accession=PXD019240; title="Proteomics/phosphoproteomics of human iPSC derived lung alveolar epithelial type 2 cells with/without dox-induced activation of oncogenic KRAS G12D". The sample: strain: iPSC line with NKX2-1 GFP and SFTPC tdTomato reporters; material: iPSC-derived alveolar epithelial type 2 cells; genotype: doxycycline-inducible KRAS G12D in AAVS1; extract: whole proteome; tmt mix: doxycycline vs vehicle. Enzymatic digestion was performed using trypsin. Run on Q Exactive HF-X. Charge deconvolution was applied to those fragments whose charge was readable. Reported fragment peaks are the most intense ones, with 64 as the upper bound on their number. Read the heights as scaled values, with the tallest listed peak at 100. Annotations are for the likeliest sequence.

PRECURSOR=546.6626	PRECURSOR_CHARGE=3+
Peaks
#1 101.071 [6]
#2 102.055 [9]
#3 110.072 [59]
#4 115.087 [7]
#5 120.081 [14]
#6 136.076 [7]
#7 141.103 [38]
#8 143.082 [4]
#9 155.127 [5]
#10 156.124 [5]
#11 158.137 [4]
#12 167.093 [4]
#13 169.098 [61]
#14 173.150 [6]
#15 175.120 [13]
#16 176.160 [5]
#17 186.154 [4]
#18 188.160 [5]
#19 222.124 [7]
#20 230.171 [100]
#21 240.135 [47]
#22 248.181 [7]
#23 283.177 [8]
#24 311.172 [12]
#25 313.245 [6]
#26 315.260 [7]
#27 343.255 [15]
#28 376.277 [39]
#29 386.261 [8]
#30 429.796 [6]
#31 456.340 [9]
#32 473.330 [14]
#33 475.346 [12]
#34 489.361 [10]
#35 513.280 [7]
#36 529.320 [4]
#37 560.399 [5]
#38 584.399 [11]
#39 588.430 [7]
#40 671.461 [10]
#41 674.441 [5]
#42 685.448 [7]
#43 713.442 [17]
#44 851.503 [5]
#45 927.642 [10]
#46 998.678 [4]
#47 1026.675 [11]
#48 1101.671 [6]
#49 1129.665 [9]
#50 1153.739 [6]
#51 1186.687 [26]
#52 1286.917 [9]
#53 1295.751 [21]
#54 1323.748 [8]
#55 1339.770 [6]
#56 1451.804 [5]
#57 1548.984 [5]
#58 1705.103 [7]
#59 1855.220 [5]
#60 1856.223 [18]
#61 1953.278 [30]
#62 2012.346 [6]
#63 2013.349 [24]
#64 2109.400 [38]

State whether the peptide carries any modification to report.
Yes, the peptide bears a TMT 6/10/11-plex tag on the N-terminus and a TMT 6/10/11-plex tag on K10.

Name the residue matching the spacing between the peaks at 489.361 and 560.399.
Measured gap 71.038 versus residue mass 71.037: a match to alanine (A).

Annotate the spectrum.
y(1) +K(tmt) at 376.277 | y(2) +L at 489.361 | y(3) +A at 560.399 | y(4) +N at 674.441 | b(1) +(tmt)-L at 343.255 | b(2) +L at 456.340 | b(3) +Q at 584.399 | b(4) +E at 713.442 | a(1) at 315.260 | a(4) at 685.448 | immonium Q at 101.071 | immonium E at 102.055 | immonium H at 110.072 | cleaved tag at 230.171

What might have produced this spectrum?
(tmt)-LLQEHNNALK(tmt) - secure, 99%

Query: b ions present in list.
b1, b2, b3 and b4.

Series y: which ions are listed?
y1, y2, y3 and y4.

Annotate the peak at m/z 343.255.
The peak at m/z 343.255 is the ion b(1), which here means the first residue (L), charge 1+.

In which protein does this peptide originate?
Optineurin (OPTN, Q96CV9), residues 396 to 405.